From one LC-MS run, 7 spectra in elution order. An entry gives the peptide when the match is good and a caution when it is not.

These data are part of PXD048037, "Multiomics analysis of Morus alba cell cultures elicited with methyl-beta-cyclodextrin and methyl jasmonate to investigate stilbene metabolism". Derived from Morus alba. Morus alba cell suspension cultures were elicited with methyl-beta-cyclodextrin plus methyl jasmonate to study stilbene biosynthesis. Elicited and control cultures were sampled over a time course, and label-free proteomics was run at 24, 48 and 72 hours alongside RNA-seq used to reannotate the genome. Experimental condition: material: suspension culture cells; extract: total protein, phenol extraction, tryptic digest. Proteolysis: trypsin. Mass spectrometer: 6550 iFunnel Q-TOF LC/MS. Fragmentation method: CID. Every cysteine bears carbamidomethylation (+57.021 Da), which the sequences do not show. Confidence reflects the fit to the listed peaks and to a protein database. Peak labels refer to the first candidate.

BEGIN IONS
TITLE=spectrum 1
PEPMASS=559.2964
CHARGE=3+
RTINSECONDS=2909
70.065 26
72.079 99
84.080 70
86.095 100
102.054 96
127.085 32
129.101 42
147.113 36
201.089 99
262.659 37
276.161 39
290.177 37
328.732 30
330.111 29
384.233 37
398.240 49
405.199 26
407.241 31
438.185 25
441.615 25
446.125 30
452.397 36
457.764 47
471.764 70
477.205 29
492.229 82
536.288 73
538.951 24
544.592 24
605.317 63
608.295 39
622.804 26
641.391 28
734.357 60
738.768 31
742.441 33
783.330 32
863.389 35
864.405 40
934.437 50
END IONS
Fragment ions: {"y1": 147.113, "y2": 276.161, "y3": 405.199, "y4": 492.229, "y5": 605.317, "y6": 734.357, "y7": 863.389, "y8": 934.437, "b5": 641.391, "b6": 742.441, "b7 2+": 407.241, "b8 2+": 471.764, "b9 2+": 536.288, "y1-H2O": 129.101, "b7-H2O 2+": 398.240, "int(AE)": 201.089, "immonium K-NH3": 84.080, "immonium L/I": 86.095, "immonium E": 102.054}
Best candidate: KK[+43.0058]LDLTAEELSEEK, speculative; [+43.0058]-KKLDLTAEELSEEK, speculative; K[+43.0058]KLDLTAEELSEEK, speculative
Localization is not certain.

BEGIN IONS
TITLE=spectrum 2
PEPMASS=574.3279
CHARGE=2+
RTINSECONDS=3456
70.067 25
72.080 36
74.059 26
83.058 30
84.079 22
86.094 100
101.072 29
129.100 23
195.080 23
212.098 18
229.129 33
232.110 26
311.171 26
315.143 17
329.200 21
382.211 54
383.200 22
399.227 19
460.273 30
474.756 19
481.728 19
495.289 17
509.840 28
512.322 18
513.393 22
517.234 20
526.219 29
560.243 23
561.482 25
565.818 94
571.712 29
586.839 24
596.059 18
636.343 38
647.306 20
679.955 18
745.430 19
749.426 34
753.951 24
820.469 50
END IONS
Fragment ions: no assignments
Best candidate: unidentified

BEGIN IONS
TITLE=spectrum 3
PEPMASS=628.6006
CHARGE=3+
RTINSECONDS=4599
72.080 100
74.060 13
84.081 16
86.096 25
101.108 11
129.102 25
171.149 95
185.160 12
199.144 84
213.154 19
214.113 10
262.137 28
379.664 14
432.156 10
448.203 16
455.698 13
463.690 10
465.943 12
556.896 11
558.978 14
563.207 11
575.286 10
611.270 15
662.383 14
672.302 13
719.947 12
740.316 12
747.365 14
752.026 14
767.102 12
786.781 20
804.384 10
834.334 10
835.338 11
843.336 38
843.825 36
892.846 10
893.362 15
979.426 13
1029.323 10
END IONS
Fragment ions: {"y1 2+": 74.060, "y2": 262.137, "y4": 448.203, "y5": 611.270, "y15 2+": 843.336, "b2": 199.144, "y1-H2O": 129.102, "y15-H2O 2+": 834.334, "b10-H2O": 979.426, "a2": 171.149, "immonium V": 72.080, "immonium K-NH3": 84.081, "immonium L/I": 86.096, "immonium K": 101.108}
Best candidate: VVIGM[+15.9949]DVAASEFYGEDK + a calcium ion in place of two protons (+37.947 Da) (site open), tentative

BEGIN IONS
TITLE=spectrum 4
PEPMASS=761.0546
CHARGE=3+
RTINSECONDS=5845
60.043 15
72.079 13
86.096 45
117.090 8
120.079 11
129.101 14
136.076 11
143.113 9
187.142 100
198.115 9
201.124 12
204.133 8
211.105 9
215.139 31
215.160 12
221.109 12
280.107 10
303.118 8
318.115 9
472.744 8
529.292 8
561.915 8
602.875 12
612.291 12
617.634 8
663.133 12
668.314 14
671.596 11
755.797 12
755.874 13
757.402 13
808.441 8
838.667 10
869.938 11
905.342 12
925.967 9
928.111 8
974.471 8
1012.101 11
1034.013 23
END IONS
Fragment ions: {"y2": 204.133, "y10 2+": 612.291, "y13 2+": 755.874, "y16 2+": 925.967, "y18 2+": 1034.013, "b2": 215.139, "y1-H2O": 129.101, "a2": 187.142, "int(LS)": 201.124, "immonium S": 60.043, "immonium V": 72.079, "immonium L/I": 86.096, "immonium F": 120.079}
Best candidate: TLSELNITSVPTFHFFQN[+0.9840]GK, tentative

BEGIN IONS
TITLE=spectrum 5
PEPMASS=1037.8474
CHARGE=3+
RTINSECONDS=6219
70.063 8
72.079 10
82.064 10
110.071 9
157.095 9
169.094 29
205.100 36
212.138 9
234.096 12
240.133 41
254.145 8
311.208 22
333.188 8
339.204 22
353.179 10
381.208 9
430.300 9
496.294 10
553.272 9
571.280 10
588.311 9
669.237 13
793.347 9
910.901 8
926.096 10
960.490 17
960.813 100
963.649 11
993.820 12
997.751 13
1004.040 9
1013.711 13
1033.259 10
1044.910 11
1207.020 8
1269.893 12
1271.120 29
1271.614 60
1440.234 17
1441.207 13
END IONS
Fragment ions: no assignments
Best candidate: no confident match

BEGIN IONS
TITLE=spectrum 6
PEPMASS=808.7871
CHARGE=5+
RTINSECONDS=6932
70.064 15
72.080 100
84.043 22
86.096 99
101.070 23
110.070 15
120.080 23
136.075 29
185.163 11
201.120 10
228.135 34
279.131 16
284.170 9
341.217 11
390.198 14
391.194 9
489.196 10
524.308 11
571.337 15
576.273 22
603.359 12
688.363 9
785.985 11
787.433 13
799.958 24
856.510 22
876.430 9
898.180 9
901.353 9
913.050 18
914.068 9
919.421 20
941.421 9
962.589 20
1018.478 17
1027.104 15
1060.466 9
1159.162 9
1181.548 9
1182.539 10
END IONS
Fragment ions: {"y2": 284.170, "y6": 688.363, "y7": 787.433, "y18 2+": 1060.466, "b3": 228.135, "b4": 341.217, "immonium P": 70.064, "immonium V": 72.080, "immonium L/I": 86.096, "immonium Q": 101.070, "immonium H": 110.070, "immonium F": 120.080, "immonium Y": 136.075}
Best candidate: VGALLLCDMAHISGLVAAQEAADPFEYCDIVTTTTHK plus a sodium ion in place of a proton (+21.982 Da), site not determined, tentative

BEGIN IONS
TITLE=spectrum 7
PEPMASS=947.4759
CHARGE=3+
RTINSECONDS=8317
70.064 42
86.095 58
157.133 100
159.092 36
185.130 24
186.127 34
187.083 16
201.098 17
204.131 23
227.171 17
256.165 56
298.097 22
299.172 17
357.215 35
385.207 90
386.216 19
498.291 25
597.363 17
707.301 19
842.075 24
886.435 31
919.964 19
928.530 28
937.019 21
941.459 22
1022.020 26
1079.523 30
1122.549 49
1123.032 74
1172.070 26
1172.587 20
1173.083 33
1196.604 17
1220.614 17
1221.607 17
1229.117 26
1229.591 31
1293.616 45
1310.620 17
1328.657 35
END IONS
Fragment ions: {"y2": 204.131, "y9": 928.530, "y11": 1220.614, "y20 2+": 1122.549, "y21 2+": 1172.070, "y24 2+": 1328.657, "b2": 185.130, "b3": 256.165, "b4": 385.207, "b5": 498.291, "b6": 597.363, "a2": 157.133, "a4": 357.215, "precursor-H2O 3+": 941.459, "immonium P": 70.064, "immonium L/I": 86.095, "immonium W": 159.092, "y11 13C": 1221.607}
Best candidate: AIAELVSDWTNVVLAYEPVWAIGTGK with a calcium ion in place of two protons (+37.947 Da); the site is not settled, tentative